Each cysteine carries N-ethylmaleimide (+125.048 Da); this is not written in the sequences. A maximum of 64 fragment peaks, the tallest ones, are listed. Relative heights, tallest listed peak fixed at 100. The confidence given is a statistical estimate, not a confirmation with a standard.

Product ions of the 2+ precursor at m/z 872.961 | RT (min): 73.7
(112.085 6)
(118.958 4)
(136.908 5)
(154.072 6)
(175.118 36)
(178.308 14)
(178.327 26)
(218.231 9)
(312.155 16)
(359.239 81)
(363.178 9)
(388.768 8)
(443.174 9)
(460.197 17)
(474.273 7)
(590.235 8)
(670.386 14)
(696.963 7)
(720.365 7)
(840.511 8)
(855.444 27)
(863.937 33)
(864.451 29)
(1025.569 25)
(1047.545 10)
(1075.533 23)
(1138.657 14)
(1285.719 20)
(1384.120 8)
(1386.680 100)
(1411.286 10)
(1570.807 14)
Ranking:
  GMRDFIGQGLPVDIAR (prob. 0.90)
Modifications: none | Chemical formula: C76H125N23O22S | Theoretical neutral mass: 1743.9090 Da | Bond coverage: 6 of 15 | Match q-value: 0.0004 | Neutral mass: 1743.907 Da | Stretches of unproven order: G1-D4, G7-L10, P11-D13, I14-A15
Identified fragments:
(112.085 6) (Imm-R-NH3)
(118.958 4) (?)
(136.908 5) (?)
(154.072 6) (?)
(175.118 36) (y1+)
(178.308 14) (?)
(178.327 26) (?)
(218.231 9) (?)
(312.155 16) (int(PVD))
(359.239 81) (y3+)
(363.178 9) (?)
(388.768 8) (?)
(443.174 9) (b4-NH3+)
(460.197 17) (b4+)
(474.273 7) (?)
(590.235 8) (b5-NH3+)
(670.386 14) (y6+)
(696.963 7) (?)
(720.365 7) (?)
(840.511 8) (?)
(855.444 27) (?)
(863.937 33) (?)
(864.451 29) (prec-NH3++)
(1025.569 25) (y10+)
(1047.545 10) (a10+)
(1075.533 23) (b10+)
(1138.657 14) (y11+)
(1285.719 20) (y12+)
(1384.120 8) (?)
(1386.680 100) (b13+)
(1411.286 10) (?)
(1570.807 14) (b15+)

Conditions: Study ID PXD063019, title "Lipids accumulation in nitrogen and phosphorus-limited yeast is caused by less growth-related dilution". Organisms in this study: Yarrowia lipolytica and Rhodotorula toruloides. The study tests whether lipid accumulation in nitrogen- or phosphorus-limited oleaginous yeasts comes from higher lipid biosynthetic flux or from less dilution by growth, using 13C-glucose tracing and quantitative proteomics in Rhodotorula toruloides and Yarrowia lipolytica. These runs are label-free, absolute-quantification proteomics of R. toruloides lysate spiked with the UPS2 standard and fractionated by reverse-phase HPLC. Recorded for this sample: strain: IFO0880; material: cells; method: label-free data-dependent acquisition, Orbitrap Fusion Lumos. Cleavage enzyme: trypsin. The fragmentation method was HCD.